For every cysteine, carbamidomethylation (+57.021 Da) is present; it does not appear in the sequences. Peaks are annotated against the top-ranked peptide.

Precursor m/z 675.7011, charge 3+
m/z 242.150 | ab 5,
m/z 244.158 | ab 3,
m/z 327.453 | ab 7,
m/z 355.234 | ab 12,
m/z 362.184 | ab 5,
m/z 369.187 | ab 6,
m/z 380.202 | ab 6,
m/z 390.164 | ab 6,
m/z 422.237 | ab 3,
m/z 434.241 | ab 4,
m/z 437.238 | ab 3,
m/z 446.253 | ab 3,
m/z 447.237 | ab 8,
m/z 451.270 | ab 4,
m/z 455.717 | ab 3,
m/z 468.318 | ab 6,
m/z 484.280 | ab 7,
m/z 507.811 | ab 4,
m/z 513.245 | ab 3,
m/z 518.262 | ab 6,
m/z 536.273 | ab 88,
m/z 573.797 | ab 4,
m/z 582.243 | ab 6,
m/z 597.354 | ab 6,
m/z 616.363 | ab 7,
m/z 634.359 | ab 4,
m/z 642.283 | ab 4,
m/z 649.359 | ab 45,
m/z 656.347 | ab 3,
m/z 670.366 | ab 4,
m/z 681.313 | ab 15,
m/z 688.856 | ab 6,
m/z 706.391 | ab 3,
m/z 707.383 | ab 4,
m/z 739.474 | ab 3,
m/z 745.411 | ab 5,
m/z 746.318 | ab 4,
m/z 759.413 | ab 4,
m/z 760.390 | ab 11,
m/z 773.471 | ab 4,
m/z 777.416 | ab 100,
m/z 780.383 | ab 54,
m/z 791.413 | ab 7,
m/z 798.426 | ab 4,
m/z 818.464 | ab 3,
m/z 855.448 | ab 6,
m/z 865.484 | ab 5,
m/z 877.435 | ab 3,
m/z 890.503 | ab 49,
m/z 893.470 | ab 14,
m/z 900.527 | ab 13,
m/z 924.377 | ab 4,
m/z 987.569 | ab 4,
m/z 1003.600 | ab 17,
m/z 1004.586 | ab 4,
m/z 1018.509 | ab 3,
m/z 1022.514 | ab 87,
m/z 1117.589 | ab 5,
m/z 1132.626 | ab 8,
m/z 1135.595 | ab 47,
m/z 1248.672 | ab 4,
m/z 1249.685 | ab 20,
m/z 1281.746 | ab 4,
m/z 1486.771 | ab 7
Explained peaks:
536.273,y4
649.359,y5
777.416,y6
890.503,y7
1003.600,y8
1132.626,y9
582.243,b6
681.313,b7
780.383,b8
893.470,b9
447.237,b9++
1022.514,b10
1135.595,b11
1248.672,b12
745.411,b14++
518.262,y4-H2O
759.413,y6-H2O
760.390,y6-NH3
380.202,y6-H2O++
437.238,y7-NH3++
1117.589,b11-H2O
242.150,internal LQ
355.234,internal LLQ
390.164,internal PYE
468.318,internal LLQI
484.280,internal ELLQ
Likeliest peptide: NMGAHAVVLELLQIPYEK, 99%
Precursor mass error: +2.5 ppm | Matched intensity: 77% | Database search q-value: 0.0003 | Taxon: Homo sapiens | Order not fixed by the main ion series: N1-A6, P15-K18

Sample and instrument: Sample source (organism): Homo sapiens. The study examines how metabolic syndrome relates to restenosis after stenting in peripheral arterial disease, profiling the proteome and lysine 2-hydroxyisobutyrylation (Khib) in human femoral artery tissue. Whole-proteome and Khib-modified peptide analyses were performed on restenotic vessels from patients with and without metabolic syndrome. Digestion protease: trypsin. The mass spectrometer used for acquisition was timsTOF Pro. Note that fragments of known charge are reported as if singly charged.